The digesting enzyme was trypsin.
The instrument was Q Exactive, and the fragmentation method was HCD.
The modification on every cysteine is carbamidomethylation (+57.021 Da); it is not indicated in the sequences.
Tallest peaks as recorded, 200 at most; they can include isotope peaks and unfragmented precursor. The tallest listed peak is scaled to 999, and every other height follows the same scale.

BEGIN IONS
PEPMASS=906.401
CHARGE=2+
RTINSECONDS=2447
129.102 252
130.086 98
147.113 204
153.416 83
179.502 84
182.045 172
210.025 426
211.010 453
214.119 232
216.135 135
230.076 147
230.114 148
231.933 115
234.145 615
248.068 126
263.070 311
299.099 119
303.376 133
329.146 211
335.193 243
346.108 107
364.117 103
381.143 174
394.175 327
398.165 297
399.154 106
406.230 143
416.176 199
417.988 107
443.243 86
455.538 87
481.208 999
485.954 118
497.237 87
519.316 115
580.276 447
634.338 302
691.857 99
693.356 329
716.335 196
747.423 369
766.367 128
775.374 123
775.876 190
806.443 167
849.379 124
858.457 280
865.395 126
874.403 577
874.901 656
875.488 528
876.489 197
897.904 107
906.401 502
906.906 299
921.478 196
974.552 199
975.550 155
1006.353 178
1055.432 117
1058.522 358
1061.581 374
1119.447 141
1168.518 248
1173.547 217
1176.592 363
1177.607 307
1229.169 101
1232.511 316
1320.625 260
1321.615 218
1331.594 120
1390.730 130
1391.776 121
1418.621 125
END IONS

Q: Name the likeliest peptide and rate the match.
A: DM[Oxidation]TQFDHDIIVSCSK
Match confidence: 99%
Also possible: n/a

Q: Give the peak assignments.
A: 481.208 (y4); 874.901 (precursor-CH4SO(2+) M+1); 234.145 (y2); 874.403 (precursor-CH4SO(2+)); 906.401 (precursor(2+)); 580.276 (y5); 1058.522 (y9); 693.356 (y6); 394.175 (y3); 1232.511 (b10); 263.070 (b2); 906.906 (precursor(2+) M+1); 1320.625 (y11); 129.102 (y1-H2O); 1168.518 (b10-CH4SO); 1173.547 (y10); 147.113 (y1); 716.335 (y12-NH3(2+)); 921.478 (y8); 775.876 (y13(2+) M+1); 1006.353 (b8); 806.443 (y7); 230.114 (TQ internal); 1119.447 (b9); 216.135 (y2-H2O); 766.367 (y13-H2O(2+)); 248.068 (SC internal); 1418.621 (b12); 775.374 (y13(2+)); 1331.594 (b11); 346.108 (b3-H2O); 364.117 (b3); 130.086 (y1-NH3)

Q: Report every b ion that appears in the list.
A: b2, b3, b8, b9, b10, b11 and b12.

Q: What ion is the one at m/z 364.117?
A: The signal at m/z 364.117 corresponds to b3, namely the first 3 residues (DMT), charge 1+.